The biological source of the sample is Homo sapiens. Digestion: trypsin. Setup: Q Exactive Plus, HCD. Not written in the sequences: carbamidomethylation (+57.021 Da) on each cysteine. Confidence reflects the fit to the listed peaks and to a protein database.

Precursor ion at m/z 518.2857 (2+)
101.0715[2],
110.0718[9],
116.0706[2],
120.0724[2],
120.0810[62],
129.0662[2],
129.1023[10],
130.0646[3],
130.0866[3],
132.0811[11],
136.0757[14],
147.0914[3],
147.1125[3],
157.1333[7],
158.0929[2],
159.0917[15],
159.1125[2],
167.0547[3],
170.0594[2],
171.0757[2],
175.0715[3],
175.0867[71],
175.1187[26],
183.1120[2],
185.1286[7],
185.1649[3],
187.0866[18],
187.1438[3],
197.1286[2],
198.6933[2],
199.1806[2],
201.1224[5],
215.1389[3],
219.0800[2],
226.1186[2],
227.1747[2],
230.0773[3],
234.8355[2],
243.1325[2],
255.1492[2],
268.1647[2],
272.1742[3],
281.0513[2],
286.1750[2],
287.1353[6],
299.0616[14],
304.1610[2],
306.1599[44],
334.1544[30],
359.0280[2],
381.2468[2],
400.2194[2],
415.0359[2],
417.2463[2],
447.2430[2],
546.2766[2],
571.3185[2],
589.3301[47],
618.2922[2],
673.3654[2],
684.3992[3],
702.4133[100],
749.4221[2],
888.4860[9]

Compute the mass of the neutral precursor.
(m/z − 1.00728) × 2 = 1034.557 Da.

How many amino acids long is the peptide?
8 amino acid residues.

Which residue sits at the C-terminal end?
The residue is arginine (R).

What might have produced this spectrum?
{"FWLATIER": 0.99}

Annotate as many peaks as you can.
702.4133 = y6; 120.0810 = imm. F; 589.3301 = y5; 306.1599 = a2; 334.1544 = b2; 175.1187 = y1; 159.0917 = imm. W; 888.4860 = y7; 157.1333 = LA-CO internal; 185.1286 = LA internal; 287.1353 = y2-NH3; 684.3992 = y6-H2O; 187.1438 = TI-CO internal; 215.1389 = TI internal; 571.3185 = y5-H2O; 304.1610 = y2; 197.1286 = TI-H2O internal; 400.2194 = y3-NH3; 286.1750 = LAT internal; 417.2463 = y3; 243.1325 = IE internal; 158.0929 = y1-NH3; 268.1647 = LAT-H2O internal; 447.2430 = b3

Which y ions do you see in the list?
y1, y2, y3, y5, y6 and y7.

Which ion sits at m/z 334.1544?
For m/z 334.1544, the assignment is b2: the first 2 residues (FW), charge 1+.

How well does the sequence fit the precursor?
The error is +1.9 ppm, given a calculated m/z of 518.2847.